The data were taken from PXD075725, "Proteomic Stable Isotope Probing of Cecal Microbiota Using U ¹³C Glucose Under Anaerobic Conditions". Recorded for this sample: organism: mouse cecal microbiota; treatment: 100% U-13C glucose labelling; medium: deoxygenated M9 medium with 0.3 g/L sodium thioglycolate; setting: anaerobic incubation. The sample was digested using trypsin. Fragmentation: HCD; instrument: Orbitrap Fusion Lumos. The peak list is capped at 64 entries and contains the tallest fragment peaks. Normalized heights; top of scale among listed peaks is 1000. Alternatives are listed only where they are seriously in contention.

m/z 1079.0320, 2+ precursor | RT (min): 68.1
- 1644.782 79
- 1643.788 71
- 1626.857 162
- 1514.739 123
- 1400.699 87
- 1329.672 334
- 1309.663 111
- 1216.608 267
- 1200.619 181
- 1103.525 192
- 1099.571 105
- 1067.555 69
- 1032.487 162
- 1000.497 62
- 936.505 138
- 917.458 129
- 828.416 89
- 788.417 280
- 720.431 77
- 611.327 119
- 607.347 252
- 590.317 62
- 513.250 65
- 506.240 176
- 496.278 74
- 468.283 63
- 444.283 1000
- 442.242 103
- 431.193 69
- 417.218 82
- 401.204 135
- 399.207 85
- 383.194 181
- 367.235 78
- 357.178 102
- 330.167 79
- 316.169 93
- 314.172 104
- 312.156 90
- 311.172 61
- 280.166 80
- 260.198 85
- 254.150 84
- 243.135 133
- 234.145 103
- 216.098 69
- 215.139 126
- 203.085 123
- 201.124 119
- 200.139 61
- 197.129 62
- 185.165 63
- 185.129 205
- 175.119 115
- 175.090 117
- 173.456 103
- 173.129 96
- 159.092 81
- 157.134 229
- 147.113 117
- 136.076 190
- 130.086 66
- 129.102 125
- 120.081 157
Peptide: ALESLENAETYSELYPSLK (0.99)
Calculated mass: 2156.0525 Da
Explained intensity: 57%
Backbone bonds with an ion: 15 of 18
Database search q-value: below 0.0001
Order taken from the database: A1-L2, S12-E13, P16-S17
Assignments:
y1	147.113
y2	260.198
y4	444.283
y5	607.347
y6	720.431
y8	936.505
y9	1099.571
y10	1200.619
y11	1329.672
y12	1400.699
y13	1514.739
y14	1643.788
b2	185.129
b3	314.172
b4	401.204
b8	828.416
y1-18	129.102
y1-17	130.086
y5-17	590.317
b4-18	383.194
b5-18	496.278
a2	157.134
internal-SL-28	173.129
internal-SL	201.124
internal-LE-28	215.139
internal-LE	243.135
internal-LES-18	312.156
internal-LES	330.167
internal-LEN	357.178
imm. Y	136.076
y14 M+1	1644.782